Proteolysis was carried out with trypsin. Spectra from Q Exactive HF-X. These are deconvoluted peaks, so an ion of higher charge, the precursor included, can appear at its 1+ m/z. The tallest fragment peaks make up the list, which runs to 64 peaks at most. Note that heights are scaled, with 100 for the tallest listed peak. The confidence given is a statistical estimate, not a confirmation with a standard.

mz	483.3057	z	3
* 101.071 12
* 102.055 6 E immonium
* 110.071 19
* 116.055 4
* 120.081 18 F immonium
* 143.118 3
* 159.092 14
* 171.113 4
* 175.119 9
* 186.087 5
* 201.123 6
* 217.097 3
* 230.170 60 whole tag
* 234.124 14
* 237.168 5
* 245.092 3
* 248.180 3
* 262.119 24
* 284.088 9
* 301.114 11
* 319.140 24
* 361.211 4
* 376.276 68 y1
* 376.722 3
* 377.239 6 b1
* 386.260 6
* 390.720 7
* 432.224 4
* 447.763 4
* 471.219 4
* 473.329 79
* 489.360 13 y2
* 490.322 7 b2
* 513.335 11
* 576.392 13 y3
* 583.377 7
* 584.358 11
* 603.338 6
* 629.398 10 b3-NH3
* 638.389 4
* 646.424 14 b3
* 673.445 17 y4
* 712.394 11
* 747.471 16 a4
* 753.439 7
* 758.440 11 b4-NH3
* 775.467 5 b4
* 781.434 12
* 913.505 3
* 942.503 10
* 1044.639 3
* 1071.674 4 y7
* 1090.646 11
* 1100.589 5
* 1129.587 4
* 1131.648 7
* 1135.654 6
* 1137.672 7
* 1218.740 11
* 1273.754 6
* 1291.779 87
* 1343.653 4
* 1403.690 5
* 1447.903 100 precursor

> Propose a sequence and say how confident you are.
* (+229.16)-FIREPSLK(+229.16)	99%

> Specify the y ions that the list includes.
y1, y2, y3, y4 and y7.

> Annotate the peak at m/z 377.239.
Ion: b1. m/z: 377.239. Corresponds to the first residue (F), charge 1+.

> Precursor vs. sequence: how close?
The theoretical m/z is 483.3061, which gives an error of -0.8 ppm.